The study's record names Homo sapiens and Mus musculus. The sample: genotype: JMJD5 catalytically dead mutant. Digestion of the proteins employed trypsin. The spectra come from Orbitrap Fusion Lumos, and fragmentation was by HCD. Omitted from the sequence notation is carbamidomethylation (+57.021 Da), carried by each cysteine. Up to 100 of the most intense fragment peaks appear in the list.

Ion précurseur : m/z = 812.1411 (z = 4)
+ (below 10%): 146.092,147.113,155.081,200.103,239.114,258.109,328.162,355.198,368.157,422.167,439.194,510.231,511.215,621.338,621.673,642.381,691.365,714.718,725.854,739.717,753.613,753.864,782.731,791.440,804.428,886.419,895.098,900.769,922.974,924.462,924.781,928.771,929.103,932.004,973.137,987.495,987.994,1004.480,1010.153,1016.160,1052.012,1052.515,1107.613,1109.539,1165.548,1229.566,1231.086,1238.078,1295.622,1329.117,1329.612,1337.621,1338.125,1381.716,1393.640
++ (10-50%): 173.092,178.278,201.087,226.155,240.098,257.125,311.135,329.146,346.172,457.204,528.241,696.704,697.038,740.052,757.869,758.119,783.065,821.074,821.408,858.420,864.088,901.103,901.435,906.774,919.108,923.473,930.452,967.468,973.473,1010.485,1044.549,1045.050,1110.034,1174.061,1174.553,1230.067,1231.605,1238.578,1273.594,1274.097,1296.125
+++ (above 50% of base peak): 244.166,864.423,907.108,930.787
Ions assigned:
147.113	y1
244.166	y2
642.381	y6
1107.613	y10
621.338	y17+++
1044.549	y19++
696.704	y19+++
739.717	y20+++
782.731	y21+++
821.074	y22+++
1295.622	y23++
864.088	y23+++
906.774	y24+++
930.452	y25+++
973.137	y26+++
201.087	b2
329.146	b3
457.204	b4
528.241	b5
226.155	y2-H2O
355.198	y3-H2O
311.135	b3-H2O
439.194	b4-H2O
510.231	b5-H2O
511.215	b5-NH3
173.092	a2
328.162	internal-QQA
621.673	y17+++ M+1
697.038	y19+++ M+1
740.052	y20+++ M+1
783.065	y21+++ M+1
821.408	y22+++ M+1
864.423	y23+++ M+1
1045.050	y19++ M+1
1296.125	y23++ M+1
Interpretation: AEQQAQEDEEPEWRGGAVQPPRDGVLEPK, 0.99
Modified residues: none | Molecular formula: C138H213N41O50 | Precursor mass error: -1.0 ppm | Backbone bonds with an ion: 14 of 28 | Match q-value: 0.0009 | Protein: RalA-binding protein 1 (RALBP1, Q15311) | Residues: 601-629 | Protein's organism: Homo sapiens | Measured neutral mass: 3244.535 Da | Stretches of unproven order: A1-E2, P11-E12, W13-Q19, P20-D23, G24-E27